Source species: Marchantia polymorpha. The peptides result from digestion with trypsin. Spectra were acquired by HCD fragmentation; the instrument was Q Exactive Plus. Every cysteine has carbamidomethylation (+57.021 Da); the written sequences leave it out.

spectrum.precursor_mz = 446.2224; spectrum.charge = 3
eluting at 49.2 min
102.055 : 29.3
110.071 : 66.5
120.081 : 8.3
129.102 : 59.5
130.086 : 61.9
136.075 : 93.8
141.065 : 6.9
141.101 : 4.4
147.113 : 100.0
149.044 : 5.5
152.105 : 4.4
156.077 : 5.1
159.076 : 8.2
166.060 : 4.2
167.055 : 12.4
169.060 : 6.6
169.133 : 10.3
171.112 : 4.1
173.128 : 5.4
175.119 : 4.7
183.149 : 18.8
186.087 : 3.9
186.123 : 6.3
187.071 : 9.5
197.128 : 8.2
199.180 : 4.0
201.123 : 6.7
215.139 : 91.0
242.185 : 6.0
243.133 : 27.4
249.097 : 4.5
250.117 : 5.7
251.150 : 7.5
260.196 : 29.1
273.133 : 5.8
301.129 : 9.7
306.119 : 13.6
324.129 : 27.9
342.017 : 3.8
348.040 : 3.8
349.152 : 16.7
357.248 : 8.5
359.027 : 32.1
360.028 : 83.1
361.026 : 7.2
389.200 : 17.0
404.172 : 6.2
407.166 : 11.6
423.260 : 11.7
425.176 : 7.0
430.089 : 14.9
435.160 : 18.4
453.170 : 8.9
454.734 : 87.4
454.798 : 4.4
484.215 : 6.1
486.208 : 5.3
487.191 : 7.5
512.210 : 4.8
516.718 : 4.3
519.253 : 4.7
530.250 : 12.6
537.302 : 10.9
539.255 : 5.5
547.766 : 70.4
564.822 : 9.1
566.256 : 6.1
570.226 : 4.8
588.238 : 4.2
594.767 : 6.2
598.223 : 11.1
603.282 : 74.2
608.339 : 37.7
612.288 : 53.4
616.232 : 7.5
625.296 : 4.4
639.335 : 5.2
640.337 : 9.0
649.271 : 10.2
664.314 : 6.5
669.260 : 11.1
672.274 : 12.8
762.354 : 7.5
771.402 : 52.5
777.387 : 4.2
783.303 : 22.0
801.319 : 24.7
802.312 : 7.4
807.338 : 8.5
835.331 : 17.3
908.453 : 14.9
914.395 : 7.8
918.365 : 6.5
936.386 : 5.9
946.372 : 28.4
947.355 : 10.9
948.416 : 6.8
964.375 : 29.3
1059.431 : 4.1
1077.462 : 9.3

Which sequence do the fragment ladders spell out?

For the precursor at m/z 446.2224 in charge state 3+, the neutral mass is 1335.645 Da.

y ions in order from the C-terminus, measured from water plus a proton (19.018):
y1 147.113: +128.095 = K
y2 260.196: +113.083 = L/I
y3 423.260: +163.064 = Y
y4 537.302: +114.042 = N
y5 608.339: +71.037 = A
y6 771.402: +163.063 = Y
y7 908.453: +137.051 = H
MH+ exceeds the last y ion by 428.20, corresponding to an unread stretch

b series (read from the N-terminus; start 1.007, a proton):
b2 243.133: +242.126 = possibly E + L/I, or K + N (order not shown)
b 566.256: +323.123 = possibly H + W (order not shown)
b 914.395: +348.139 = an unread stretch
b 1077.462: +163.067 = Y
Final b -> MH+ less water: 241.18 = possibly K + L/I (order not shown)

Between the cleavages of b 243.133 and y 908.453, by the precursor mass: 186.07 = possibly W, or A + D, or E + G (order not shown)

So far the sequence reads {242.126}{186.07}HYANYLK, with masses in place of the unread parts. Leu and Ile weigh the same, so both are written L.

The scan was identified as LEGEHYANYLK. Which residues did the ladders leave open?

The gap of 242.126 is LE, calculated 242.127.
The gap of 186.07 is GE, calculated 186.064.
Calculated mass 1335.646 Da; observed 1335.645 Da.

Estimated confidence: confident
Fragment assignments:
147.11 y1
260.20 y2
423.26 y3
537.30 y4
608.34 y5
771.40 y6
908.45 y7
454.73 y7++
519.25 y8++
547.77 y9++
612.29 y10++
243.13 b2
566.26 b5
914.40 b8
1077.46 b9
129.10 y1-H2O
130.09 y1-NH3
242.19 y2-H2O
539.26 y9-NH3++
603.28 y10-H2O++
215.14 a2
159.08 internal EG-CO
169.06 internal EG-H2O
186.09 internal AN
187.07 internal EG
273.13 internal HY-CO
301.13 internal HY
306.12 internal GEH-H2O
324.13 internal GEH
349.15 internal YAN
453.17 internal EGEH
486.21 internal HYAN
487.19 internal GEHY
512.21 internal YANY
102.06 imm. E
110.07 imm. H
136.08 imm. Y